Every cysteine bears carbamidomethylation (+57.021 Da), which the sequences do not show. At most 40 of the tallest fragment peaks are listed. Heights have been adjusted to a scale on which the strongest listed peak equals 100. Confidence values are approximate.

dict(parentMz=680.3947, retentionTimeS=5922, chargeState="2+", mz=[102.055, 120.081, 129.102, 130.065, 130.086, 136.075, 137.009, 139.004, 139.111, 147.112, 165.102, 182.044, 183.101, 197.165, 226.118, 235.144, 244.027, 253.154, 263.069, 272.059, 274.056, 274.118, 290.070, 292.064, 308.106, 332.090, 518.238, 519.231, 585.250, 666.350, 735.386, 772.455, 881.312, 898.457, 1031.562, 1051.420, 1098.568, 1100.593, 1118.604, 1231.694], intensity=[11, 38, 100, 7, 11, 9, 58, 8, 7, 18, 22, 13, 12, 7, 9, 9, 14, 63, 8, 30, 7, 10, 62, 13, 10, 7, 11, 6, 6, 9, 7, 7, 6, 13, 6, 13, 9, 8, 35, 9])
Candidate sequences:
- KISGTTALQEALK	good, 90%
Elemental formula: C59H106N16O20
Calculated mass: 1358.7769 Da
Mass error: -1.5 ppm
Matched intensity: 29%
Backbone bonds with an ion: 6 of 12
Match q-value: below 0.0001
Order taken from the database: G4-L8, Q9-A11
Marked peaks:
y1-H2O	129.102
y11	1118.604
y1	147.112
y1-NH3	130.086
E immonium	102.055
y12	1231.694
b11	1100.593
b8	772.455
y10	1031.562

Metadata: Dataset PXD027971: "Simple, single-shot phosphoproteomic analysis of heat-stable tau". The study's record names Macaca mulatta and Rattus norvegicus. Recorded for this sample: material: dorsolateral prefrontal cortex; time: 25.3 years of age; age group: aged; extract: heat-stable fraction, total lysate (unenriched). The digestion used trypsin. Acquired on Q Exactive.